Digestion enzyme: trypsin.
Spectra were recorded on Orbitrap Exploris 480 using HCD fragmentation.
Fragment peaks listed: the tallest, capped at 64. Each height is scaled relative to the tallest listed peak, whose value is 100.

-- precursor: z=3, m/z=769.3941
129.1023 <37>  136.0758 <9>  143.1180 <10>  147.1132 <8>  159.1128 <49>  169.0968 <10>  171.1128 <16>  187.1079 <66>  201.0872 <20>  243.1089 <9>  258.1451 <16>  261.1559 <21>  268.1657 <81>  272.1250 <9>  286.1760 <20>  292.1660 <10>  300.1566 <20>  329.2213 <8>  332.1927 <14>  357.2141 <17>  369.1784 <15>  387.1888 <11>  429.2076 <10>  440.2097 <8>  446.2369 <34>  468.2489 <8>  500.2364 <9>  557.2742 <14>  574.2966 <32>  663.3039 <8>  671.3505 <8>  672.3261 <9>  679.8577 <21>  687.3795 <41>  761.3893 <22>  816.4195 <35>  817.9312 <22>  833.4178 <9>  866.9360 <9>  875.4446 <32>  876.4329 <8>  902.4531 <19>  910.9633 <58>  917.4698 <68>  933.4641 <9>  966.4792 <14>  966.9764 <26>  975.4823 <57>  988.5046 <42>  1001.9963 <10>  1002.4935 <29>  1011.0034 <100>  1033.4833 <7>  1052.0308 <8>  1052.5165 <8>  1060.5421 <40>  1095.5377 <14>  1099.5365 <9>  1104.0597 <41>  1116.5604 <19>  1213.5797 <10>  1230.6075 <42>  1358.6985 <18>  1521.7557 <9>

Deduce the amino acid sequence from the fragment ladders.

Precursor m/z 769.3941 at 3+ works out to 2305.160 Da neutral mass.

y ladder from the C-terminus, baseline water + proton = 19.018:
y1 147.1132: +128.0954 = K
y2 261.1559: +114.0427 = N
y3 332.1927: +71.0368 = A
y4 446.2369: +114.0442 = N
y5 574.2966: +128.0597 = Q
y6 687.3795: +113.0829 = L/I
y7 816.4195: +129.0400 = E
y8 917.4698: +101.0503 = T
y9 988.5046: +71.0348 = A
y10 1116.5604: +128.0558 = Q
y11 1230.6075: +114.0471 = N
y12 1358.6985: +128.0910 = K
y13 1521.7557: +163.0572 = Y
End of the y ladder to MH+: 784.41 = unidentified residues

b ions: N-terminus first, starting mass one proton (1.007):
b2 187.1079: +186.1006 = possibly S + V
b3 286.1760: +99.0681 = V
b4 357.2141: +71.0381 = A
b? 672.3261: +315.1120 = possibly E + W

Across the two ladders, b 672.3261 to the complement of y 1521.7557: 113.09 = L/I

Combined: (186.1006 Da)VA(315.1120 Da)LYKNQATELQNANK. These steps give only the mass of each gap. L = Leu or Ile.

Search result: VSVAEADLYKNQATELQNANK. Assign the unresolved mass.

VS accounts for the 186.1006 gap (calc. 186.100).
EAD accounts for the 315.1120 gap (calc. 315.107).
Total: 2305.155 Da calculated, 2305.160 Da from the precursor.

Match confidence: 0.99
Peak assignments: 147.1132 y1; 261.1559 y2; 332.1927 y3; 446.2369 y4; 574.2966 y5; 687.3795 y6; 816.4195 y7; 917.4698 y8; 988.5046 y9; 1116.5604 y10; 1230.6075 y11; 1358.6985 y12; 679.8577 y12^2; 1521.7557 y13; 761.3893 y13^2; 817.9312 y14^2; 875.4446 y15^2; 910.9633 y16^2; 975.4823 y17^2; 1011.0034 y18^2; 1060.5421 y19^2; 1104.0597 y20^2; 187.1079 b2; 286.1760 b3; 357.2141 b4; 672.3261 b7; 866.9360 b16^2; 129.1023 y1-H2O; 429.2076 y4-NH3; 557.2742 y5-NH3; 1099.5365 y10-NH3; 1213.5797 y11-NH3; 671.3505 y12-NH3^2; 902.4531 y16-NH3^2; 966.4792 y17-H2O^2; 966.9764 y17-NH3^2; 1001.9963 y18-H2O^2; 1002.4935 y18-NH3^2; 1052.0308 y19-NH3^2; 1095.5377 y20-NH3^2; 169.0968 b2-H2O; 268.1657 b3-H2O; 468.2489 b5-H2O; 159.1128 a2; 329.2213 a4; 143.1180 int. VA-CO; 171.1128 int. VA; 201.0872 int. AE; 243.1089 int. NQ; 258.1451 int. SVA; 272.1250 int. AEA; 292.1660 int. YK; 300.1566 int. VAE; 387.1888 int. SVAE; 136.0758 immonium Y